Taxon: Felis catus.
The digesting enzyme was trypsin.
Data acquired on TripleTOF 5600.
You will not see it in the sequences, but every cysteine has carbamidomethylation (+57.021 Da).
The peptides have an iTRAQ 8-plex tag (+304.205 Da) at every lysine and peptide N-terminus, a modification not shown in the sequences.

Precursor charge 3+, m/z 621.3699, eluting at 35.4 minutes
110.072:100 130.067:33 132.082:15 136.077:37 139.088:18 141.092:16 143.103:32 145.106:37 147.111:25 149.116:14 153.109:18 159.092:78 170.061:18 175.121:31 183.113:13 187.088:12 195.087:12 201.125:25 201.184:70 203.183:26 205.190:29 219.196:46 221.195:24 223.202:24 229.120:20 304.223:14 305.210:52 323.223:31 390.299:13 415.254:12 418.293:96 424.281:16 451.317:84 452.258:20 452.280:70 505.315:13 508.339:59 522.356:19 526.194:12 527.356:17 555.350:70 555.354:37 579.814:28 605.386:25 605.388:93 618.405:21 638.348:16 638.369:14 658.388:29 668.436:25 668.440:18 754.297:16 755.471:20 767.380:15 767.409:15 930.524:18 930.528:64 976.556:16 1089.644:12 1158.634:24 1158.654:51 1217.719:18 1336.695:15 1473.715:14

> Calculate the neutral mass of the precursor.
1861.088 Da, found by subtracting 1.00728 from the m/z and multiplying the difference by 3.

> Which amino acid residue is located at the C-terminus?
K (lysine).

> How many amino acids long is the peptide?
11 residues in total.

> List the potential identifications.
* LHLFDIDVPGK | 0.99

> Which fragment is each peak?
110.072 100 immonium H
130.067 33 ?
132.082 15 ?
136.077 37 ?
139.088 18 ?
141.092 16 ?
143.103 32 ?
145.106 37 ?
147.111 25 ?
149.116 14 ?
153.109 18 ?
159.092 78 ?
170.061 18 ?
175.121 31 ?
183.113 13 ?
187.088 12 ?
195.087 12 ?
201.125 25 ?
201.184 70 ?
203.183 26 ?
205.190 29 ?
219.196 46 ?
221.195 24 ?
223.202 24 ?
229.120 20 ?
304.223 14 ?
305.210 52 intact tag
323.223 31 ?
390.299 13 a1
415.254 12 ?
418.293 96 b1
424.281 16 ?
451.317 84 y1
452.258 20 ?
452.280 70 ?
505.315 13 ?
508.339 59 y2
522.356 19 ?
526.194 12 ?
527.356 17 a2
555.350 70 ?
555.354 37 b2
579.814 28 ?
605.386 25 ?
605.388 93 y3
618.405 21 ?
638.348 16 ?
638.369 14 ?
658.388 29 ?
668.436 25 ?
668.440 18 b3
754.297 16 ?
755.471 20 ?
767.380 15 ?
767.409 15 ?
930.524 18 ?
930.528 64 b5
976.556 16 ?
1089.644 12 ?
1158.634 24 ?
1158.654 51 b7
1217.719 18 ?
1336.695 15 ?
1473.715 14 ?

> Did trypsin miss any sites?
No missed cleavages.